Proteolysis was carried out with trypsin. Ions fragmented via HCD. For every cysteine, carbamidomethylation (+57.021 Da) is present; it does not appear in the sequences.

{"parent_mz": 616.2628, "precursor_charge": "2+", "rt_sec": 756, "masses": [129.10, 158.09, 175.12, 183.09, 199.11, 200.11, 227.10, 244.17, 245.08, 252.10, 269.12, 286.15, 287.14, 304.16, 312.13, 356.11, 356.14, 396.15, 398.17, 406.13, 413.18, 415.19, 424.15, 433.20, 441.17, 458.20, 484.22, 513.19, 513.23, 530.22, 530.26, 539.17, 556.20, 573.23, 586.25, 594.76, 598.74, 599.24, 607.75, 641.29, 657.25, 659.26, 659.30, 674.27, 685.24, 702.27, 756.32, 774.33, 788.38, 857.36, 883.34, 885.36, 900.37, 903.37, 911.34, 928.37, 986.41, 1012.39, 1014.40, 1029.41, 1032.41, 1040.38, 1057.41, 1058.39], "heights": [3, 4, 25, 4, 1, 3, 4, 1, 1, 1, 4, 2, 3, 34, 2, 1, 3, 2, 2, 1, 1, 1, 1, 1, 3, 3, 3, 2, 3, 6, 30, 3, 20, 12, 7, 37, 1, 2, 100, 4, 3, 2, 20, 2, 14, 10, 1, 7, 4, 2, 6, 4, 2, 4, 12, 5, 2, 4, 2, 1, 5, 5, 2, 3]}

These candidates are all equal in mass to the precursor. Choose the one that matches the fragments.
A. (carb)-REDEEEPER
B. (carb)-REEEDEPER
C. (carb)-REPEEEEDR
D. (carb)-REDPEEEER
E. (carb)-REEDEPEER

(carb)-REEDEPEER (E).

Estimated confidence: secure
Fragment annotation: 175.12 -> y1, 304.16 -> y2, 433.20 -> y3, 530.26 -> y4, 659.30 -> y5, 774.33 -> y6, 903.37 -> y7, 1032.41 -> y8, 200.11 -> b1, 458.20 -> b3, 573.23 -> b4, 702.27 -> b5, 928.37 -> b7, 1057.41 -> b8, 158.09 -> y1-NH3, 286.15 -> y2-H2O, 287.14 -> y2-NH3, 415.19 -> y3-H2O, 513.23 -> y4-NH3, 641.29 -> y5-H2O, 756.32 -> y6-H2O, 885.36 -> y7-H2O, 1014.40 -> y8-H2O, 312.13 -> b2-NH3, 441.17 -> b3-NH3, 556.20 -> b4-NH3, 685.24 -> b5-NH3, 911.34 -> b7-NH3, 1040.38 -> b8-NH3, 674.27 -> a5, 900.37 -> a7, 1029.41 -> a8, 607.75 -> parent-NH3^2+, 199.11 -> int EP-CO, 227.10 -> int EP, 245.08 -> int ED, 356.14 -> int EPE